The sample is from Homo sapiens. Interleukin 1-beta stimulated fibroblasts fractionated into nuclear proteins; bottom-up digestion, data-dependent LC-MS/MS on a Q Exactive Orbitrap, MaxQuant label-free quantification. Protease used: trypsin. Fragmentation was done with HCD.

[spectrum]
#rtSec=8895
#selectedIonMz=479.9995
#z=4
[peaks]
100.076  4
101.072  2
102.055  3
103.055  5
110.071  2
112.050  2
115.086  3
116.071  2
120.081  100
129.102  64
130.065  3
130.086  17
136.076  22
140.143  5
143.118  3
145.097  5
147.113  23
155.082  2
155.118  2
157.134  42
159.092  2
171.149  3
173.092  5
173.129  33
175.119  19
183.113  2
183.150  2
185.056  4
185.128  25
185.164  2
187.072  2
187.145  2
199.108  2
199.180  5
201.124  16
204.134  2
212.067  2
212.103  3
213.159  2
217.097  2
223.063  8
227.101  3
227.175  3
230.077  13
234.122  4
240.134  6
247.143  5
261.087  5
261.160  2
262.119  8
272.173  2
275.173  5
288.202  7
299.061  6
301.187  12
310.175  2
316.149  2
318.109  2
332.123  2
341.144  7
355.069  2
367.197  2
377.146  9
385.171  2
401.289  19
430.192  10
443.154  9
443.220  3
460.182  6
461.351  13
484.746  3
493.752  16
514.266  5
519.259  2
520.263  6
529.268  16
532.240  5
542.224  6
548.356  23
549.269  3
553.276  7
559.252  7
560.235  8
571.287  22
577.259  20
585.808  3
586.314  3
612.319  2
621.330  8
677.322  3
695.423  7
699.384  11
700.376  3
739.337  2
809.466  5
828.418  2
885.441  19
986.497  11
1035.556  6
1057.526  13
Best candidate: TVDNFVALATGEKGFGYK, probability 99%
Chemical formula: C88H133N21O27
Theoretical neutral mass: 1915.9680 Da
Mass error: +0.5 ppm
From protein: Peptidyl-prolyl cis-trans isomerase B (PPIB, P23284)
Protein's organism: Homo sapiens
Neutral mass: 1915.969 Da
Residues the ladder does not order: T1-V2
Fragment assignments: 102.055 -> immonium E, 120.081 -> immonium F, 129.102 -> y(1)-H2O, 130.086 -> y(1)-NH3, 136.076 -> immonium Y, 145.097 -> internal AT-CO, 147.113 -> y(1), 155.082 -> internal AT-H2O, 157.134 -> internal AL-CO, 173.092 -> internal AT, 173.129 -> a(2), 183.113 -> b(2)-H2O, 185.128 -> internal AL, 187.072 -> internal GE, 201.124 -> b(2), 230.077 -> internal DN, 234.122 -> internal NF-CO, 247.143 -> internal FV, 262.119 -> internal NF, 310.175 -> y(2), 316.149 -> b(3), 367.197 -> y(3), 377.146 -> internal DNF, 430.192 -> b(4), 443.220 -> y(8)²⁺, 484.746 -> y(9)-H2O²⁺, 493.752 -> y(9)²⁺, 514.266 -> y(4), 520.263 -> y(10)-H2O²⁺, 529.268 -> y(10)²⁺, 549.269 -> a(5), 559.252 -> b(5)-H2O, 560.235 -> b(5)-NH3, 571.287 -> y(5), 577.259 -> b(5), 585.808 -> y(11)²⁺, 586.314 -> y(11)²⁺ iso1, 612.319 -> y(12)-H2O²⁺, 621.330 -> y(12)²⁺, 699.384 -> y(6), 828.418 -> y(7), 885.441 -> y(8), 986.497 -> y(9), 1057.526 -> y(10)